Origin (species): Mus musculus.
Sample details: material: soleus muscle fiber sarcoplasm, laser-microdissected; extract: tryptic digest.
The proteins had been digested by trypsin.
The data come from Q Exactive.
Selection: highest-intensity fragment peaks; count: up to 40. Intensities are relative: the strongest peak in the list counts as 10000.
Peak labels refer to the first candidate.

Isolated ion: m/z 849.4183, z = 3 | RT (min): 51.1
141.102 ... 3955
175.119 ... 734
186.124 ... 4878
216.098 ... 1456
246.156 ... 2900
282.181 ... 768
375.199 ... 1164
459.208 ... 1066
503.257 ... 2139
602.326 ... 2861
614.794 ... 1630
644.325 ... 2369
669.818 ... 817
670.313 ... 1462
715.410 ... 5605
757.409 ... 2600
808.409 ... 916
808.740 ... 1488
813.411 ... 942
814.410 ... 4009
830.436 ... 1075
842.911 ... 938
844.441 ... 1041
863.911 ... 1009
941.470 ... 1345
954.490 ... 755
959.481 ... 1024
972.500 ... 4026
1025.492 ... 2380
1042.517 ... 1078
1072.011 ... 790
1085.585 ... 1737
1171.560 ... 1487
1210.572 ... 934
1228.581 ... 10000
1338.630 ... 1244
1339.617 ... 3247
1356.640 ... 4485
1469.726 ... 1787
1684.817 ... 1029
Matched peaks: {"175.119": "y1", "246.156": "y2", "375.199": "y3", "503.257": "y4", "602.326": "y5", "715.410": "y6", "830.436": "y7", "959.481": "y8", "813.411": "y7-NH3", "941.470": "y8-H2O", "459.208": "internal LETD"}
Peptide matches:
1. K(+114.03)LETDISQIQGEMEDIVQEAR [0.35]
2. something unlisted [0.65]